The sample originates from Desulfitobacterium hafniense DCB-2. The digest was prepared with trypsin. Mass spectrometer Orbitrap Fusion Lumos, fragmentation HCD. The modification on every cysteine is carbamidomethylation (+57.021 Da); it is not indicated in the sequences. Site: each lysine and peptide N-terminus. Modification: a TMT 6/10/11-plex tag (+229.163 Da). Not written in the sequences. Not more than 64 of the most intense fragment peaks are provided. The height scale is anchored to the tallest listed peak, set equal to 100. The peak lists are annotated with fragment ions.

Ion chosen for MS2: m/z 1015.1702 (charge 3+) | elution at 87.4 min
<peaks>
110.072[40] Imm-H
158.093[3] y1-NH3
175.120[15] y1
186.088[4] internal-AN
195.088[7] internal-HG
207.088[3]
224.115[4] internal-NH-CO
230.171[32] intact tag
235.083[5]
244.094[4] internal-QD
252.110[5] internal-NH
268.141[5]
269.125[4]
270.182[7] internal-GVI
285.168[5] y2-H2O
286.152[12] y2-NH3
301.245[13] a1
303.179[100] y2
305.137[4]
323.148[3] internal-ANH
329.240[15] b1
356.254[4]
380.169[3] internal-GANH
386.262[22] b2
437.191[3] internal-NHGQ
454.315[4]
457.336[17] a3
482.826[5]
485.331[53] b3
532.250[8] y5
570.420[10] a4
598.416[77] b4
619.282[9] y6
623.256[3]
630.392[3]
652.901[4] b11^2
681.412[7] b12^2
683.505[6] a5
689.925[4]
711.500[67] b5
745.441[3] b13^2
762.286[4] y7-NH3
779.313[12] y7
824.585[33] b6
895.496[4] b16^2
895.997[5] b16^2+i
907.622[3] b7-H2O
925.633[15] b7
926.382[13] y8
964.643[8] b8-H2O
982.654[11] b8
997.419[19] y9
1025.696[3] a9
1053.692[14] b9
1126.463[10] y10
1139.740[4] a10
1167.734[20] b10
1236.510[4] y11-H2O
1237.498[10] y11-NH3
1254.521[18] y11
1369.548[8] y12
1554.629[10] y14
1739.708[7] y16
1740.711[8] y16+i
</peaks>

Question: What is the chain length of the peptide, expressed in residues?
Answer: The peptide has 27 residues.

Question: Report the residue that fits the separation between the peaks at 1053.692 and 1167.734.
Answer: The interval measures 114.042 and matches asparagine (N), residue mass 114.043.

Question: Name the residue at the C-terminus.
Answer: R, that is, arginine.

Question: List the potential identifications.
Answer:
- VGVIILTGANHGQGQDQEAFCSGGDQR, probability 99%

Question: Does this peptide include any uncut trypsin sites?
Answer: None.